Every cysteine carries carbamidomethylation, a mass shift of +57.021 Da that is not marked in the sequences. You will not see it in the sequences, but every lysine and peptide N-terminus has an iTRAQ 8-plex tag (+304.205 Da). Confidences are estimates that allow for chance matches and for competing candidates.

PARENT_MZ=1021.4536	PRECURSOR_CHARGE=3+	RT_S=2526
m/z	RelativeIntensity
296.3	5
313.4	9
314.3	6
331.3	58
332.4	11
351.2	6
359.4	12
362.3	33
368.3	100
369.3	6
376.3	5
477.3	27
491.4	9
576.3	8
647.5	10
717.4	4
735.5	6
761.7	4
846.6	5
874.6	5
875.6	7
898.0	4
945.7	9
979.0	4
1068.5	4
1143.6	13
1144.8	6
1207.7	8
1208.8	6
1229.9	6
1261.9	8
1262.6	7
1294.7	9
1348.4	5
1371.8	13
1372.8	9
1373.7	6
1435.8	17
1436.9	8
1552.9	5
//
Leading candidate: GDVAGGLAM(ox)DIDNCSVM(ox)AVDCEDRR (fairly confident)
Modifications: oxidation on M9 and oxidation on M17
Monoisotopic mass: 3061.3516 Da
Precursor mass error: -4.1 ppm
Explained intensity: 63%
Backbone bonds with an ion: 11 of 24
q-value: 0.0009
Protein: Adaptor protein, phosphotyrosine interacting with PH domain and leucine zipper 1 (Appl1, A0ABK0M7T7)
Fragment annotation: 313.4: y2-H2O | 331.3: y2 | 362.3: b1 | 368.3: y5++ | 477.3: b2 | 576.3: b3 | 647.5: b4 | 717.4: y5-H2O | 735.5: y5 | 761.7: b6 | 874.6: b7 | 945.7: b8 | 1207.7: b10 | 1435.8: b12 | 1436.9: b12 isotope

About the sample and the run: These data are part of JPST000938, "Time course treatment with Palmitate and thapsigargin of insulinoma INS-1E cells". Taxon: Rattus rattus. The protein sample was treated with trypsin for digestion. Acquired on LTQ Orbitrap Velos with CID. Fragments were measured at unit resolution, so match them within 0.5 m/z.